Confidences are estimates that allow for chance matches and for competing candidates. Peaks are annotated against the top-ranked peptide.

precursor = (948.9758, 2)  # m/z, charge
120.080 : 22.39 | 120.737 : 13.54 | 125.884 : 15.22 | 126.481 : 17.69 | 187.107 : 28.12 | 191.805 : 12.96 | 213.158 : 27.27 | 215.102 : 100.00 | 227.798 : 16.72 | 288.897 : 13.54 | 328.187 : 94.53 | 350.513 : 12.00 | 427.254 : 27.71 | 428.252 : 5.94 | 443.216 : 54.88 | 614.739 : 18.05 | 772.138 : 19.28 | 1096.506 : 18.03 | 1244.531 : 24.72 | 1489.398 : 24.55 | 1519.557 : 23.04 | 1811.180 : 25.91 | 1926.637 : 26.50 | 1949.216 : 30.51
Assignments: 215.102 [b2]; 328.187 [b3]; 187.107 [a2]; 427.254 [b4]; 213.158 [VL internal]; 1244.531 [y11]; 120.080 [F immonium]
Match: DVLVLLTDMTNFADAMK [good, 90%]
Calculated mass: 1895.9373 Da
Explained intensity: 48%
Cleavages seen: 4 of 16
Neutral mass: 1895.937 Da

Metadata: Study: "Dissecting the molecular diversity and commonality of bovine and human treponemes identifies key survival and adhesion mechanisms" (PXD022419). The sample: material: cell pellet. Proteolytic enzyme: trypsin. The spectra were recorded on Q Exactive.